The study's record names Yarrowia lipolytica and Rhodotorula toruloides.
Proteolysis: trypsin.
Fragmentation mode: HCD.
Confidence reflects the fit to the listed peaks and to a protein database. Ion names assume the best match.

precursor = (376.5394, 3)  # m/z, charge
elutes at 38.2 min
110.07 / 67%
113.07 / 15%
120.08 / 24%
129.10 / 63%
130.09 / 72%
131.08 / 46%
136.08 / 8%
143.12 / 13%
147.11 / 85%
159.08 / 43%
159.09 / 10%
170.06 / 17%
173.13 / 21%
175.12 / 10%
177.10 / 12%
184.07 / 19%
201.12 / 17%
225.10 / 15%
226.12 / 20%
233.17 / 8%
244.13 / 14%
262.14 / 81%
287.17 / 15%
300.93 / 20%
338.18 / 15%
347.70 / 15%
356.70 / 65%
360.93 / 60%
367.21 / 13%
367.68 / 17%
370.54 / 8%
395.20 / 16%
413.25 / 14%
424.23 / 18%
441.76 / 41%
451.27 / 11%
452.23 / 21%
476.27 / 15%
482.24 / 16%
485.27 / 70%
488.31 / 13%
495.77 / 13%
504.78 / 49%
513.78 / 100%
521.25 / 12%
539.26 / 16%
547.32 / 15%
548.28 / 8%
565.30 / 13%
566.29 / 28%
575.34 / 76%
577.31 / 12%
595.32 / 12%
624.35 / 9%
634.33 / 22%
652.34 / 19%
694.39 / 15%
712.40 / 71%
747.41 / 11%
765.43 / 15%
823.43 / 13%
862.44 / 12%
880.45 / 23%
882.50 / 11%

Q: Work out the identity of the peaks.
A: 110.07 Imm-H, 129.10 y1-H2O, 130.09 y1-NH3, 131.08 a2, 147.11 y1, 159.08 b2, 173.13 internal-SI-CO, 201.12 internal-SI, 225.10 internal-HS, 244.13 y2-H2O, 262.14 y2, 338.18 internal-LHS, 347.70 y6-H2O(2+), 356.70 y6(2+), 370.54 prec-H2O(3+), 395.20 internal-SGLH, 413.25 y7(2+), 441.76 y8(2+), 451.27 internal-LHSI, 476.27 y9-H2O(2+), 485.27 y9(2+), 488.31 y4, 504.78 y10-H2O(2+), 513.78 y10(2+), 575.34 y5, 694.39 y6-H2O, 712.40 y6, 882.50 y8

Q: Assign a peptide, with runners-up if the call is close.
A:
- TGSGLHSILDK | firm, 99%

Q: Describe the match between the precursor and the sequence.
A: theoretical_mz=376.5400; error=-1.7 ppm.

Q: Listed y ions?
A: y1, y2, y4, y5, y6, y7, y8, y9 and y10.